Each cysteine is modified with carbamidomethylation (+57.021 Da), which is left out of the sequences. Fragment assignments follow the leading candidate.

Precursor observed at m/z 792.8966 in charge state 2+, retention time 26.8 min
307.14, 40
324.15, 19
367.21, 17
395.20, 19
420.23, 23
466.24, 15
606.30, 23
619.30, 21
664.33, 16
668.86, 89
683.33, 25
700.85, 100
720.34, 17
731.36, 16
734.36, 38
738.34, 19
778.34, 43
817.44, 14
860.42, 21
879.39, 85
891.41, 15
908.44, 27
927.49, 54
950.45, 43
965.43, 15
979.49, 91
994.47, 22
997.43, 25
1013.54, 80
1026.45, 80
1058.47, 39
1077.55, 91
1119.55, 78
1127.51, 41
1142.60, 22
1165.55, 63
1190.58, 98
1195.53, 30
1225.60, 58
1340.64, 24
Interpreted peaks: 307.14 [y2], 420.23 [y3], 606.30 [y4], 734.36 [y6], 1119.55 [y10], 1190.58 [y11], 664.33 [y12++], 395.20 [b4], 466.24 [b5], 738.34 [b8], 908.44 [b10], 979.49 [b11], 1165.55 [b12], 720.34 [b8-H2O], 891.41 [b10-NH3], 367.21 [a4]
Peptide call: LSGHAGQSLGAWLCK (secure)
PTMs: only the fixed ones
Bond coverage: 9 of 14
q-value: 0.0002
Order not shown by the fragments: L1-G3, G6-S8, C14-K15

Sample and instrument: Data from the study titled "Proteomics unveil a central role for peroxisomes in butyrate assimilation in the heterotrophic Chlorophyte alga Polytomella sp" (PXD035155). The sample analysed here came from Polytomella sp. SAG 198.80. The study asks which metabolic pathways let the non-photosynthetic green alga Polytomella sp. assimilate butyrate, a volatile fatty acid found in dark fermentation effluents. Cells were grown on acetate or butyrate at 1 gC/L, sampled in exponential phase and compared by label-free quantitative proteomics, with three biological replicates per carbon source. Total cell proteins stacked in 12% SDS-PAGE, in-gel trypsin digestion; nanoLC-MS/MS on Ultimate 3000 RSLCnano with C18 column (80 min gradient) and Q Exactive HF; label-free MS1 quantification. Recorded for this sample: strain: SAG 198.80; material: cells; medium: HBP medium with butyrate (1 gC/L); time: exponential growth phase. The digestion used trypsin. The instrument in this experiment was Q Exactive HF.